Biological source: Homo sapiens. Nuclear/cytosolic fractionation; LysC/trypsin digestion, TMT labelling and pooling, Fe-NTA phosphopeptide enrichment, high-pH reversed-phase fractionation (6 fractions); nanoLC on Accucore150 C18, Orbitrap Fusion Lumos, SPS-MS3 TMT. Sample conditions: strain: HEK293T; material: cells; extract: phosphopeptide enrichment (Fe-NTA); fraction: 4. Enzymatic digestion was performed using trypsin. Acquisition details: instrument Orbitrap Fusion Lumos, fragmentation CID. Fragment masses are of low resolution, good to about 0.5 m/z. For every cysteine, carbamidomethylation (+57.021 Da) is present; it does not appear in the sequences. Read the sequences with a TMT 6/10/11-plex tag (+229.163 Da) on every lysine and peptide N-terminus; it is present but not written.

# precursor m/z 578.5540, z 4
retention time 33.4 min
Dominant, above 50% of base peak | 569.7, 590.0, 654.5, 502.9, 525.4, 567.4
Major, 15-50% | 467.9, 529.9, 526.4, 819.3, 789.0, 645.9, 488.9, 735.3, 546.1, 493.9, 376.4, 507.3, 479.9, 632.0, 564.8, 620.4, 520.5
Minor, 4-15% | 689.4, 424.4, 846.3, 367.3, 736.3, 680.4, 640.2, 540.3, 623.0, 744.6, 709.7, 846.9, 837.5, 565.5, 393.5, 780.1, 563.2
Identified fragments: y1 = 376.4, y2++ = 367.3, y3++ = 424.4, y4++ = 467.9, y5++ = 525.4, y6++ = 590.0, y7++ = 654.5, y8+++ = 479.9, y10++ = 789.0, y11++ = 846.3, y11+++ = 564.8, b2 = 507.3, b3 = 620.4, b4 = 735.3, b7++ = 502.9, b8++ = 567.4, b9++ = 632.0, b10++ = 689.4, y10-H2O++ = 780.1, y11-H2O++ = 837.5, b7-H2O++ = 493.9, b9-H2O++ = 623.0, b10-H2O++ = 680.4, b4 13C = 736.3
Interpretation: YNLDAS(-h2o)EEEDSNKK
Posterior probability: 0.75
Alternative assignments: YNLDASE(-h2o)EEDSNKK (0.15)
From protein: Zinc finger Ran-binding domain-containing protein 2 (ZRANB2, O95218)
Location: 183-196
Measured neutral mass: 2310.187 Da